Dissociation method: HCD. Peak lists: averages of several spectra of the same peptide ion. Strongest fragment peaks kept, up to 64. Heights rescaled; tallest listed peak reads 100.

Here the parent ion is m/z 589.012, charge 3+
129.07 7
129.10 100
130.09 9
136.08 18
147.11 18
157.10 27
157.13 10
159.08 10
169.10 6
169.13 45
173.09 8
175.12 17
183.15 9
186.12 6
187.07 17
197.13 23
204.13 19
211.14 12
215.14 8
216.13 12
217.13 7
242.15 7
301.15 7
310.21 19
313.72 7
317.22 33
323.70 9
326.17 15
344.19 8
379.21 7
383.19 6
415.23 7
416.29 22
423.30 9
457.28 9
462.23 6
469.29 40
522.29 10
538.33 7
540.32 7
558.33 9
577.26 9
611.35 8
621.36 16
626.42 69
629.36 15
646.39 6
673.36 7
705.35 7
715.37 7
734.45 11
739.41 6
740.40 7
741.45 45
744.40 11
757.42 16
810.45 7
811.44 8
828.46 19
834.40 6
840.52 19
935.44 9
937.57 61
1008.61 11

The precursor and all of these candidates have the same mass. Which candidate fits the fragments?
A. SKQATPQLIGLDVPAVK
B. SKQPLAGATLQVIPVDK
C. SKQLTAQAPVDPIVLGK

C, namely SKQLTAQAPVDPIVLGK. Tally of matched b and y ions: 6 for A, 3 for B and 19 for C.

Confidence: high, 99%
Peak labels:
| m/z | ion |
|---|---|
| 147.11 | y1 |
| 204.13 | y2 |
| 317.22 | y3 |
| 416.29 | y4 |
| 626.42 | y6 |
| 313.72 | y6++ |
| 741.45 | y7 |
| 840.52 | y8 |
| 937.57 | y9 |
| 469.29 | y9++ |
| 1008.61 | y10 |
| 216.13 | b2 |
| 344.19 | b3 |
| 457.28 | b4 |
| 558.33 | b5 |
| 629.36 | b6 |
| 757.42 | b7 |
| 379.21 | b7++ |
| 828.46 | b8 |
| 129.10 | y1-H2O |
| 130.09 | y1-NH3 |
| 186.12 | y2-H2O |
| 540.32 | b5-H2O |
| 611.35 | b6-H2O |
| 739.41 | b7-H2O |
| 740.40 | b7-NH3 |
| 810.45 | b8-H2O |
| 811.44 | b8-NH3 |
| 169.10 | internal-AP |
| 169.13 | internal-PV-CO |
| 173.09 | internal-TA |
| 183.15 | internal-PI-CO |
| 197.13 | internal-PV |
| 211.14 | internal-PI |
| 215.14 | internal-LT |
| 242.15 | internal-QL |
| 301.15 | internal-TAQ |
| 310.21 | internal-PIV |
| 326.17 | internal-DPI |
| 383.19 | internal-APVD |
| 423.30 | internal-PIVL |
| 522.29 | internal-PVDPI |
| 621.36 | internal-PVDPIV |